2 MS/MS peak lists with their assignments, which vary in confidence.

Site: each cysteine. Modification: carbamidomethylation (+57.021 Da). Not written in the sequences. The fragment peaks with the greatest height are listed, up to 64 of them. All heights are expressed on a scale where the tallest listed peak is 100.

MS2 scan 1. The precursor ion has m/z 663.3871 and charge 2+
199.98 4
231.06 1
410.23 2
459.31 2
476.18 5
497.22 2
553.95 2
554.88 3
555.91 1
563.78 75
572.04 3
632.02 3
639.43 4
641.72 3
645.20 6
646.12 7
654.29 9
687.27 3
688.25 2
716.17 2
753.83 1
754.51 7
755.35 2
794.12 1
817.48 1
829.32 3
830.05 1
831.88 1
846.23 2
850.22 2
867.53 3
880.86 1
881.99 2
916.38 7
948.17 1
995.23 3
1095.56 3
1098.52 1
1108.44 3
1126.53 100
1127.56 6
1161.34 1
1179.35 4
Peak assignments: y7 = 829.32 | y8 = 916.38 | y10 = 1126.53 | y10^2 = 563.78 | b9 = 995.23 | b10 = 1108.44 | b11 = 1179.35 | p-18^2 = 654.29 | y10 iso1 = 1127.56
Candidates, best first:
  AQPLSLE[+14.0157]ELLAK (prob. 70%)
  AQPLSLEE[+14.0157]LLAK (prob. 20%)

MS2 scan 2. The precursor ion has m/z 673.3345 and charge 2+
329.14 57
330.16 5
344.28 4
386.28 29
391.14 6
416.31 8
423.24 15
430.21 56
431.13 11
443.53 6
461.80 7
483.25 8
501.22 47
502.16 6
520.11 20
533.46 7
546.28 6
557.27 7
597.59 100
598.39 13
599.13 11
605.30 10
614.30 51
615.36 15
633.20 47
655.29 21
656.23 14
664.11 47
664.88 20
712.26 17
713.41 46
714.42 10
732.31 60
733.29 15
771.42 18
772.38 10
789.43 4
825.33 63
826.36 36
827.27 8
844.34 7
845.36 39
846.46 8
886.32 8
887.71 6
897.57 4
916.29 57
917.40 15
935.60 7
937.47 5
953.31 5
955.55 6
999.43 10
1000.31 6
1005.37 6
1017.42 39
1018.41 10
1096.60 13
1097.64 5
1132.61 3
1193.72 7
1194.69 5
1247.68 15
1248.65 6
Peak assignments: y3 = 329.14 | y4 = 430.21 | y5 = 501.22 | y6 = 614.30 | y7 = 713.41 | y9 = 955.55 | b3 = 391.14 | b4 = 520.11 | b5 = 633.20 | b6 = 732.31 | b7 = 845.36 | b8 = 916.29 | b9 = 1017.42 | y5-18 = 483.25 | y9-18 = 937.47 | b9-18 = 999.43 | p-18^2 = 664.11 | y4 iso1 = 431.13 | y6 iso1 = 615.36 | y7 iso1 = 714.42 | b6 iso1 = 733.29 | b7 iso1 = 846.46 | b8 iso1 = 917.40 | b9-18 iso1 = 1000.31 | b9 iso1 = 1018.41
Candidates, best first:
  [+26.0157]-M[+15.9949]GCEIVIATPGR (prob. 80%)

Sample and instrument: Material from Homo sapiens was analysed. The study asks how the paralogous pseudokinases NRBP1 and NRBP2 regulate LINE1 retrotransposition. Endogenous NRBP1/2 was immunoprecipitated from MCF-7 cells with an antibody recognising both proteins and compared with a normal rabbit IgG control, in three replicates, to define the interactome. Cleavage enzyme: trypsin. MS2 resolution: low (0.5 m/z tolerance).